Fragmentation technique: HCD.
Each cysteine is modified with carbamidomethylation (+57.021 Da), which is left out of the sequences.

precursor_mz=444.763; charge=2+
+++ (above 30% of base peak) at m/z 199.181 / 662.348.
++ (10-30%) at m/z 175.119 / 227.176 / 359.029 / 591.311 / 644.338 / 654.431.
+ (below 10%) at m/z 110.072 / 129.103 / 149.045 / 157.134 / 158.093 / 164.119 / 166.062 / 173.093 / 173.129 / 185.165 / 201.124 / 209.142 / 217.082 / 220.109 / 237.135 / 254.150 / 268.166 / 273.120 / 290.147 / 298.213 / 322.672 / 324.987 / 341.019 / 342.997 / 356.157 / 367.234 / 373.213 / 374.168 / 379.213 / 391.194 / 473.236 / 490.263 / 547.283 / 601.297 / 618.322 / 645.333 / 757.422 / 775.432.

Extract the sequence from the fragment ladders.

The precursor at m/z 444.763, charge 2+, has a neutral mass of 887.511 Da.

y series, reading in from the C-terminus, initial value water plus a proton (19.018):
y1 175.119: +156.101 = R
y2 290.147: +115.028 = D
y3 391.194: +101.047 = T
y4 490.263: +99.069 = V
y5 591.311: +101.048 = T
y6 662.348: +71.037 = A
y7 775.432: +113.084 = L/I
The gap from the last y ion to the whole peptide (MH+) is 113.09, which corresponds to L/I

The b ions, taken from the N-terminus, build up from a proton (1.007):
b2 227.176: +226.169 = tentatively L/I + L/I
b3 298.213: +71.037 = A

Sequence matched: IIATVTDR (theoretical mass 887.508 Da). Telling L from I takes more than these masses.

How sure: 99%
Ions assigned: y1-NH3 (158.09); int(AT) (173.09); int(TV-CO) (173.13); y1 (175.12); a2 (199.18); int(TV) (201.12); int(TD) (217.08); b2 (227.18); y2-NH3 (273.12); y2 (290.15); b3 (298.21); y6-H2O++ (322.67); y3-NH3 (374.17); y7-H2O++ (379.21); y3 (391.19); y4-NH3 (473.24); y4 (490.26); y5 (591.31); y6-H2O (644.34); y6 (662.35); y7-H2O (757.42); y7 (775.43)